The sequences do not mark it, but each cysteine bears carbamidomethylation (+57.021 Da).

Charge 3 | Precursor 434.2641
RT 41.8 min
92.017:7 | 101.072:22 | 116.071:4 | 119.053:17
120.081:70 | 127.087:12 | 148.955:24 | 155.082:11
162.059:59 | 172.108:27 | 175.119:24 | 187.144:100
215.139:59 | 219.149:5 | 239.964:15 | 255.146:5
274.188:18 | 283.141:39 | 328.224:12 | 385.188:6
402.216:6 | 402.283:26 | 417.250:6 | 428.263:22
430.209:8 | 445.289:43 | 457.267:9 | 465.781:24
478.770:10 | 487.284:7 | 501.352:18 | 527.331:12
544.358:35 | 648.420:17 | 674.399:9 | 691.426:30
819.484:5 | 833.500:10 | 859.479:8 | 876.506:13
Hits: {"TLLPGQFVK[Carbamyl]VR": "probable, 90%"}
Elemental formula: C60H101N17O15; Calculated mass: 1299.7663 Da; Precursor mass error: +3.2 ppm; Cleavages seen: 9 of 10; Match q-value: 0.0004; Protein match: Toluene efflux pump periplasmic linker protein TtgA (ttgA, A0A0S4KRY5); Protein positions: 284-294; Taxon: Candidatus Nitrospira; Observed mass: 1299.770 Da; Order not fixed by the main ion series: T1-L2
Annotation: 101.072 -> immonium Q, 120.081 -> immonium F, 127.087 -> internal-PG-CO, 155.082 -> internal-PG, 175.119 -> y(1), 187.144 -> a(2), 215.139 -> b(2), 274.188 -> y(2), 283.141 -> internal-PGQ, 328.224 -> b(3), 428.263 -> p-H2O^3+, 430.209 -> internal-PGQF, 445.289 -> y(3), 478.770 -> y(8)-NH3^2+, 487.284 -> y(8)^2+, 527.331 -> y(4)-NH3, 544.358 -> y(4), 674.399 -> y(5)-NH3, 691.426 -> y(5), 819.484 -> y(6), 859.479 -> y(7)-NH3, 876.506 -> y(7)

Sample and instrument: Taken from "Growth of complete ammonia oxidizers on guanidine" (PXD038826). The sample under study is from Candidatus Nitrospira inopinata. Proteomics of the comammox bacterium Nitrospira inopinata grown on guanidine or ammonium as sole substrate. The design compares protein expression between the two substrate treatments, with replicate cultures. The peptides result from digestion with trypsin. The spectra come from Q Exactive HF, and fragmentation was by HCD.